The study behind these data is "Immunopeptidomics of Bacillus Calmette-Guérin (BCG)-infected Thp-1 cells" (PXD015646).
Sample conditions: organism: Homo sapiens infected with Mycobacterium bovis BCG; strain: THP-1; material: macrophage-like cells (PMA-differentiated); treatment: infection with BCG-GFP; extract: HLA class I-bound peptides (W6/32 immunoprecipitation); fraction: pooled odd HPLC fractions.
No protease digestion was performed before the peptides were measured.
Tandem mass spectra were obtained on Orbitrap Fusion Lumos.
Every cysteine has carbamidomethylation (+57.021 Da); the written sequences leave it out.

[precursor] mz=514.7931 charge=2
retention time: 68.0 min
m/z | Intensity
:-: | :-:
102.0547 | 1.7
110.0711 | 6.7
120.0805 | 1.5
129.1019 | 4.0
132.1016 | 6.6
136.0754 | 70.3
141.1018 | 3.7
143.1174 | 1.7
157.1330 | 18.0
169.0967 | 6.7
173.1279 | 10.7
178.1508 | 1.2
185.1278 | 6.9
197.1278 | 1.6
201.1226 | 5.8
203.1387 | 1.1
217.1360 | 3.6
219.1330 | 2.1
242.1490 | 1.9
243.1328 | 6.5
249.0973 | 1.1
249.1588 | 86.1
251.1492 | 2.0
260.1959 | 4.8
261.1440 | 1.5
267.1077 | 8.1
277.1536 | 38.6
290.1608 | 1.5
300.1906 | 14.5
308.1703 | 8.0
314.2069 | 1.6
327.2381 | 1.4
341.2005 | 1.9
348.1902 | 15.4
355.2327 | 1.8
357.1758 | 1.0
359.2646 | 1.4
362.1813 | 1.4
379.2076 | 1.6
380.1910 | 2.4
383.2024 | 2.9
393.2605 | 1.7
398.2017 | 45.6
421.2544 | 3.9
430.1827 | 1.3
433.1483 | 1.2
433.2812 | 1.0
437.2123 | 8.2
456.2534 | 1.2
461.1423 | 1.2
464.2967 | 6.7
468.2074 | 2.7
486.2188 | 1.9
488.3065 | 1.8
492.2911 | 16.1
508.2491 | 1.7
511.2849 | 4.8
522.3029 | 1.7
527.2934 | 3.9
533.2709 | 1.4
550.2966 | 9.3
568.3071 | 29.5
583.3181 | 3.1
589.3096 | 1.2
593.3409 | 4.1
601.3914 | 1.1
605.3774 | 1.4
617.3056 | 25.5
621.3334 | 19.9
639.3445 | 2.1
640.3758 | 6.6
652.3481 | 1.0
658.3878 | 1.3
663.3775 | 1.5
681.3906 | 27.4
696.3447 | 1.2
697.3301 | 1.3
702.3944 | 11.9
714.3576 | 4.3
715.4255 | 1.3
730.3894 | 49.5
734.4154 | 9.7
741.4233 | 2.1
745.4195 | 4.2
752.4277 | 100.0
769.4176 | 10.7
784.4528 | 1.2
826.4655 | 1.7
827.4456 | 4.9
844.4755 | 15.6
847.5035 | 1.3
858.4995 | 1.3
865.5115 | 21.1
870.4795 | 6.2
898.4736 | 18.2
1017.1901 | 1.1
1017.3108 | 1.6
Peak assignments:
  132.1016 y1
  261.1440 y2
  398.2017 y3
  511.2849 y4
  568.3071 y5
  681.3906 y6
  341.2005 y6(2+)
  752.4277 y7
  865.5115 y8
  277.1536 b2
  348.1902 b3
  243.1328 y2-H2O
  380.1910 y3-H2O
  550.2966 y5-H2O
  663.3775 y6-H2O
  734.4154 y7-H2O
  847.5035 y8-H2O
  249.1588 a2
  157.1330 internal LA-CO
  185.1278 internal LA
  242.1490 internal AIG
  249.0973 internal HE-H2O
  251.1492 internal IH
  267.1077 internal HE
  308.1703 internal GIH
  355.2327 internal LAIG
  421.2544 internal IGIH
  437.2123 internal GIHE
  102.0547 E immonium
  110.0711 H immonium
  136.0754 Y immonium
Putative peptide: YLAIGIHEL (99%)
Modified residues: none; Elemental formula: C49H77N11O13; Monoisotopic mass: 1027.5702 Da; Mass error: +1.4 ppm; Intensity explained: 63%; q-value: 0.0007; Source protein: Histidine ammonia-lyase (HAL, P42357); Measured neutral mass: 1027.572 Da